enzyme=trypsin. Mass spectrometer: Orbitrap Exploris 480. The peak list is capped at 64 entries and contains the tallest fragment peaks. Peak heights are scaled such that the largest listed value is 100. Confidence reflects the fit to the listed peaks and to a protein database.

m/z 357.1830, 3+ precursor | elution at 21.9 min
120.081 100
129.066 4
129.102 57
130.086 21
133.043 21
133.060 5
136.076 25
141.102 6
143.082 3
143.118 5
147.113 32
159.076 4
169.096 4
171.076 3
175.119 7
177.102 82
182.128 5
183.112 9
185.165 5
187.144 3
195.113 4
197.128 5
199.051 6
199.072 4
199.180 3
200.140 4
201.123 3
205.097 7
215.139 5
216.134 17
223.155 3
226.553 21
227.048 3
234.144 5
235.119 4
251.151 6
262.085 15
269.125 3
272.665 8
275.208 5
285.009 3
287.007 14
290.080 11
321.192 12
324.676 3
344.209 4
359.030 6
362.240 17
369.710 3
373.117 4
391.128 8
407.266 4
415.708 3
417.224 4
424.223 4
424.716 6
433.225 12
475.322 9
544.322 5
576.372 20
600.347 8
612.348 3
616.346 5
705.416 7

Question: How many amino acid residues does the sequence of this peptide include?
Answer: It has 9 residues.

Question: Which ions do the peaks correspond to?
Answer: 147.113: y1, 275.208: y2, 362.240: y3, 475.322: y4, 576.372: y5, 705.416: y6, 433.225: y7++, 205.097: b2, 129.102: y1-H2O, 130.086: y1-NH3, 344.209: y6-H2O++, 424.223: y7-H2O++, 424.716: y7-NH3++, 177.102: a2, 183.112: int LS-H2O, 187.144: int TL-CO, 197.128: int TL-H2O, 201.123: int LS, 215.139: int TL, 216.134: int SK, 262.085: int C[+57.0215]E-CO, 290.080: int C[+57.0215]E, 373.117: int C[+57.0215]ET-H2O, 391.128: int C[+57.0215]ET, 120.081: immonium F, 133.043: immonium C(cam)

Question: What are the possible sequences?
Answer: GFC[+57.0215]ETLSKK 0.99

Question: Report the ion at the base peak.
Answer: The identity of the m/z 120.081 peak is immonium F: the immonium ion of phenylalanine.